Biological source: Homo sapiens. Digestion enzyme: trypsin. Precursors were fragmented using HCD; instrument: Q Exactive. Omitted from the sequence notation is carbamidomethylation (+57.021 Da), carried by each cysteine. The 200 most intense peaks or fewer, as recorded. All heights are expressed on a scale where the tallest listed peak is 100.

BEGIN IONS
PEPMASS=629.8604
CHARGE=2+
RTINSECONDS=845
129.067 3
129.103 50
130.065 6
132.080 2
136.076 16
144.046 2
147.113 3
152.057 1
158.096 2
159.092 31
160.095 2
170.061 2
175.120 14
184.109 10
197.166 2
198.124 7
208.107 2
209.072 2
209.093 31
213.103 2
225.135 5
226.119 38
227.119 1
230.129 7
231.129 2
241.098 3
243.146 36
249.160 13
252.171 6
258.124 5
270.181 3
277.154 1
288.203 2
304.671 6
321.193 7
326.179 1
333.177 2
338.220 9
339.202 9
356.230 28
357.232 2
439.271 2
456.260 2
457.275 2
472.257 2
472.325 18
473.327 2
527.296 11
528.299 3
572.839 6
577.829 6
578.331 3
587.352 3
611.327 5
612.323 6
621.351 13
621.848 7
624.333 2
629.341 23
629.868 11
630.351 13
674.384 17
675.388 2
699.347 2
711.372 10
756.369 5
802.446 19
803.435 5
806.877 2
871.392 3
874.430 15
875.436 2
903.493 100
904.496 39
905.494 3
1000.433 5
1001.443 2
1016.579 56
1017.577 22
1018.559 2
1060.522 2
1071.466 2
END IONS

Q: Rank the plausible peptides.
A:
  NKITQSN[Deamidated]AILR (99%)

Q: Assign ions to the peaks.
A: 175.120 (y1+), 225.135 (b2-H2O+), 226.119 (b2-NH3+), 243.146 (b2+), 288.203 (y2+), 338.220 (b3-H2O+), 339.202 (b3-NH3+), 356.230 (b3+), 357.232 (b3+ M+1), 439.271 (b4-H2O+), 457.275 (b4+), 472.325 (y4+), 473.327 (y4+ M+1), 572.839 (y10++), 587.352 (y5+), 621.351 (parent-NH3++), 621.848 (parent-NH3++ M+1), 674.384 (y6+), 675.388 (y6+ M+1), 802.446 (y7+), 903.493 (y8+), 904.496 (y8+ M+1), 905.494 (y8+ M+2), 1016.579 (y9+), 1017.577 (y9+ M+1)

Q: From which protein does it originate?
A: Glutathione S-transferase Mu 3 (GSTM3, P21266), residues 72 to 82.